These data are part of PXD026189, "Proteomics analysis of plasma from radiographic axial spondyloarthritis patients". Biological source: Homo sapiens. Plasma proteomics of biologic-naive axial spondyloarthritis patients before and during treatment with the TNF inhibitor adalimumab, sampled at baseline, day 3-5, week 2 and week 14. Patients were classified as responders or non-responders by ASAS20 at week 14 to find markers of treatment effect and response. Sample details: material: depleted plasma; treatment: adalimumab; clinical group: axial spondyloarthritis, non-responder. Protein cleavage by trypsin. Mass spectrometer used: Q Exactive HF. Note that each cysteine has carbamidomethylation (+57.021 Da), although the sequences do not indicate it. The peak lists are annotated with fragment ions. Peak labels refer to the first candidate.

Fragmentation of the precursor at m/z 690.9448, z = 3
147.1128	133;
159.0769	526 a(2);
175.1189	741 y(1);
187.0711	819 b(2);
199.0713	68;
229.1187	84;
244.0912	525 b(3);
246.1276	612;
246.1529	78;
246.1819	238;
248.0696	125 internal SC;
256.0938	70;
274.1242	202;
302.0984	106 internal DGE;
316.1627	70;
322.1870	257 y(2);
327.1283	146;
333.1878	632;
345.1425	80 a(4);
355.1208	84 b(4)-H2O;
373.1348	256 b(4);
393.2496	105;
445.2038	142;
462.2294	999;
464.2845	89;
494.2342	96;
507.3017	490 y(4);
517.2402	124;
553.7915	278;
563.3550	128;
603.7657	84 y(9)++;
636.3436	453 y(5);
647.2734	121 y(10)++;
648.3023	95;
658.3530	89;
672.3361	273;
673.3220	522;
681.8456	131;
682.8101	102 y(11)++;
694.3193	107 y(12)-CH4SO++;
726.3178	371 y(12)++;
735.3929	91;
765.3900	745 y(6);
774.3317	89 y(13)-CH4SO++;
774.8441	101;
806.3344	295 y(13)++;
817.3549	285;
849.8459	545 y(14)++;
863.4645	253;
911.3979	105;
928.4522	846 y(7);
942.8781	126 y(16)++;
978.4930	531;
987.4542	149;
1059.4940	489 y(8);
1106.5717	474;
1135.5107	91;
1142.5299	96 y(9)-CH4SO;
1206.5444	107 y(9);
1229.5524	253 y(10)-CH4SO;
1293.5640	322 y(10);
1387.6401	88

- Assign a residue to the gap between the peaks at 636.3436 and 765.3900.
  Difference 129.0464, in line with glutamine (Q) with deamidation (residue mass 129.0426).

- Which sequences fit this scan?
  ADGESCSASM[Oxidation]MYQ[Deamidated]EGKFR
Confidence: good

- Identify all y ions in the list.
  y1, y2, y4, y5, y6, y7, y8, y9, y10, y11, y12, y13, y14 and y16.

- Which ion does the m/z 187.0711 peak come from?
  The m/z 187.0711 peak is b(2), meaning the first 2 residues (AD), charge 1+.